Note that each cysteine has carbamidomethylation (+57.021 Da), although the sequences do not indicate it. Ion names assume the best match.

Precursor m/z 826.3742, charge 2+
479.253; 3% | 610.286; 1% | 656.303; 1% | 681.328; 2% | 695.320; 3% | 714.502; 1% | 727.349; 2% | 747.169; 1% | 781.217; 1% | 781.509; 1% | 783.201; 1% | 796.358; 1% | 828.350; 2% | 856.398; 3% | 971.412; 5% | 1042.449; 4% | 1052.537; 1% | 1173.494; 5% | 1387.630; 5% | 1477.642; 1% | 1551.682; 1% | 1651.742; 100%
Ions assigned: 479.253 b3, 610.286 b4, 656.303 y6, 681.328 b5, 727.349 y7, 796.358 b6, 856.398 y8, 971.412 y9, 1042.449 y10, 1173.494 y11, 1387.630 y12, 1477.642 b13, 1651.742 precursor
Call: TYK[hydroxyisobutyryl]MADEAGSEAHR, 90%
Modifications: hydroxyisobutyrylation on K3; Precursor error: +1.9 ppm; Matched intensity: 91%; Bond coverage: 8 of 13; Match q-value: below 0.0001; From protein: Fibrinogen alpha chain (Fga, E9PV24); Species: Mus musculus; Neutral mass: 1650.734 Da

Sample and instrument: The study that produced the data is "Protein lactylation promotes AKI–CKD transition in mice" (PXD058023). Derived from Mus musculus. Recorded for this sample: material: kidney. Protein digestion was performed with trypsin. Acquired on timsTOF Pro. Processing: isotope clusters collapsed and converted to charge 1; other peaks left as measured.